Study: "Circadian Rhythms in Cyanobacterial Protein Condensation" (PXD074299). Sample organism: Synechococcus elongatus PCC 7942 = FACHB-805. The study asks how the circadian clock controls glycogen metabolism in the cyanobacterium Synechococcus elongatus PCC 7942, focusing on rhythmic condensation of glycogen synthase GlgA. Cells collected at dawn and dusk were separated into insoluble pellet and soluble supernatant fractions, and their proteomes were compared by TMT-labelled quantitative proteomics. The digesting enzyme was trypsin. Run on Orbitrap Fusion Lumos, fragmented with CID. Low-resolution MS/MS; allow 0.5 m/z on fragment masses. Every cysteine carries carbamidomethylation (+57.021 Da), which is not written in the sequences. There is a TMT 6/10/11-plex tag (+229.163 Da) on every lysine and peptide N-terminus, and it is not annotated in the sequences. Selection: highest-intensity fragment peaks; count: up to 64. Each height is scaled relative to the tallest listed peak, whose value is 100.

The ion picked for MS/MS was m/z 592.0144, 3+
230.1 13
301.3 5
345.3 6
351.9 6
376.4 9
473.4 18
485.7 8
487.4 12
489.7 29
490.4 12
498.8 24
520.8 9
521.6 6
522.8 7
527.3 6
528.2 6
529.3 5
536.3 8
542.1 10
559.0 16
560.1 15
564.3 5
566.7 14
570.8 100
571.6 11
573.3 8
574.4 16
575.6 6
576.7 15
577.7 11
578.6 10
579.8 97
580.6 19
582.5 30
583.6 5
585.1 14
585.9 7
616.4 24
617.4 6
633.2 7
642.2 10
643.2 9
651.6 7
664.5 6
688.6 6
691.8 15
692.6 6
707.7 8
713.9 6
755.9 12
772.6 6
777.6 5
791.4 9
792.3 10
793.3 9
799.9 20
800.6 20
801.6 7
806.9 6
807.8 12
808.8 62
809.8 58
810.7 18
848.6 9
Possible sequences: {"MEETGALALRPK": "90%"}
Chemical formula: C72[13C]8H138N18[15N]2O22S; Calculated monoisotopic mass: 1773.0224 Da; Precursor error: -0.6 ppm; Backbone bonds with an ion: 4 of 11; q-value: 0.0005; Precursor neutral mass: 1773.021 Da
Fragment matches:
y1 376.4
y2 473.4
b2 490.4
b9^2 573.3
b10^2 651.6